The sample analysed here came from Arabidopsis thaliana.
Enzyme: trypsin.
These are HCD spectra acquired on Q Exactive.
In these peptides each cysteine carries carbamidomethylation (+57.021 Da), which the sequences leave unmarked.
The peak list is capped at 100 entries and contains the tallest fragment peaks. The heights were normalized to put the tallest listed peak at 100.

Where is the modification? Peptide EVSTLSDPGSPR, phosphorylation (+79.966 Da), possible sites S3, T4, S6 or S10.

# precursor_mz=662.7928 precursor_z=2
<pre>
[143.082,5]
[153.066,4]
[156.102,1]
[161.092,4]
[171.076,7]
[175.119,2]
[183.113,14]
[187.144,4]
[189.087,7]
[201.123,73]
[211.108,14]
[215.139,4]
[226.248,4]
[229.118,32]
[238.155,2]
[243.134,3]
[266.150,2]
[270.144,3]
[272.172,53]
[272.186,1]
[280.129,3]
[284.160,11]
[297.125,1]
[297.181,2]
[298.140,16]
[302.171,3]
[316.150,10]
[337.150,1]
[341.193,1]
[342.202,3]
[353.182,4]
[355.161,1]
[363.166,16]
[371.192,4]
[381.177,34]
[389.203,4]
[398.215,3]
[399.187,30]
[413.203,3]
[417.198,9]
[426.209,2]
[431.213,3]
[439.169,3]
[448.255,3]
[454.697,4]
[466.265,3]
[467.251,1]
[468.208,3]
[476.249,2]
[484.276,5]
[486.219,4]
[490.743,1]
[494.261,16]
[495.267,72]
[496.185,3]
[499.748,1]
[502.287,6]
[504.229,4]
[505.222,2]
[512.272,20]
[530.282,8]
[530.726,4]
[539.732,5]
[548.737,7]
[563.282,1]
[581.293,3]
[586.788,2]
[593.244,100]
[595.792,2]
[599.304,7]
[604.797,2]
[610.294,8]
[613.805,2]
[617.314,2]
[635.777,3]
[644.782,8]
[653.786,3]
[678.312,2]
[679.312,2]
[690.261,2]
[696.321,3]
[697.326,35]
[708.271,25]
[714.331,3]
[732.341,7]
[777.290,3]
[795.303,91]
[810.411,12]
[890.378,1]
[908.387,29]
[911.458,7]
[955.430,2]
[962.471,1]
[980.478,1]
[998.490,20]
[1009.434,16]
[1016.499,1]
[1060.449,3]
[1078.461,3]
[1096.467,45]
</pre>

Fits S10, not S6: y5 at 593.244, y6 at 708.271 and b7 at 732.341. Compatible with y5 at 593.244, y7 at 795.303 and y8 at 908.387: S10. Not compatible: T4. The ions y5 at 593.244, y7 at 795.303 and y8 at 908.387 fit S10 and not S3. The modification is on S10: EVSTLSDPGS(ph)PR.

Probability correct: 0.99
Fragment ions: ST-CO internal at 161.092, ST-H2O internal at 171.076, y1 at 175.119, TL-CO internal at 187.144, ST internal at 189.087, a2 at 201.123, b2-H2O at 211.108, TL internal at 215.139, b2 at 229.118, y2 at 272.172, STL-H2O internal at 284.160, b3-H2O at 298.140, STL internal at 302.171, b3 at 316.150, y3-H3PO4 at 341.193, a4 at 389.203, y4-H3PO4 at 398.215, b4-H2O at 399.187, LSDP internal at 413.203, b4 at 417.198, y3 at 439.169, y8²⁺ at 454.697, y5-H3PO4 at 495.267, y10-H3PO4²⁺ at 499.748, a5 at 502.287, y9²⁺ at 505.222, b5-H2O at 512.272, b5 at 530.282, y10-H2O²⁺ at 539.732, y10²⁺ at 548.737, y5 at 593.244, b6-H2O at 599.304, y6-H3PO4 at 610.294, precursor-H3PO4²⁺ at 613.805, b6 at 617.314, precursor-H2O²⁺ at 653.786, y6-H2O at 690.261, y7-H3PO4 at 697.326, y6 at 708.271, b7-H2O at 714.331, b7 at 732.341, y7-H2O at 777.290, y7 at 795.303, y8-H3PO4 at 810.411, y8-H2O at 890.378, y8 at 908.387, y9-H3PO4 at 911.458, b10-H3PO4 at 955.430, y10-H3PO4 at 998.490, y9 at 1009.434, y10-H2O at 1078.461, y10 at 1096.467